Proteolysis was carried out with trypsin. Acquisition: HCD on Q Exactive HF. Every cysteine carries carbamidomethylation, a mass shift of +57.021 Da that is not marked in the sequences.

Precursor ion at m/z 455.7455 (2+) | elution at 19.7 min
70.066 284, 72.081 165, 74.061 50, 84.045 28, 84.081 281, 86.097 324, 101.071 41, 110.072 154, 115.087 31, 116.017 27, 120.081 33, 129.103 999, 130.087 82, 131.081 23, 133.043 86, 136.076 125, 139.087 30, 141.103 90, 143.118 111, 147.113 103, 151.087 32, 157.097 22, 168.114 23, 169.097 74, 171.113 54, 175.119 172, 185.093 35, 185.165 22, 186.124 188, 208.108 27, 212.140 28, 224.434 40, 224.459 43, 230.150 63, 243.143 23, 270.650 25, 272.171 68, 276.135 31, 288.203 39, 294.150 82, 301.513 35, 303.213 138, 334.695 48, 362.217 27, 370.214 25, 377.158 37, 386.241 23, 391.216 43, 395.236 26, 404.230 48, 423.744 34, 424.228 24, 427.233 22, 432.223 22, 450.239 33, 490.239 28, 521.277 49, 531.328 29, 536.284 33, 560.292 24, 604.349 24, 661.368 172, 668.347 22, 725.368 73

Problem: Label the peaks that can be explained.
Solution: 147.11 is y(1)+, 294.15 is y(2)+, 450.24 is y(4)+, 521.28 is y(5)+, 668.35 is y(6)+, 725.37 is y(7)+, 427.23 is y(8)++, 186.12 is b(2)+, 243.14 is b(3)+, 129.10 is y(1)-H2O+, 130.09 is y(1)-NH3+, 230.15 is y(2)-CH4SO+, 386.24 is y(4)-CH4SO+, 604.35 is y(6)-CH4SO+, 661.37 is y(7)-CH4SO+, 395.24 is y(8)-CH4SO++, 168.11 is b(2)-H2O+, 169.10 is b(2)-NH3+, 423.74 is precursor-CH4SO++, 72.08 is imm(V), 84.08 is imm(K-NH3), 120.08 is imm(F)

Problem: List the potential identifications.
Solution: GKGFAGVM(ox)K
Confidence: 0.99
Next best: -

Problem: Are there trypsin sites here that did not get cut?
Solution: Missed after K2; count 1.

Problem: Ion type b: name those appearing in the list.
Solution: b2 and b3.

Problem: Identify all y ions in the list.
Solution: y1, y2, y4, y5, y6, y7 and y8.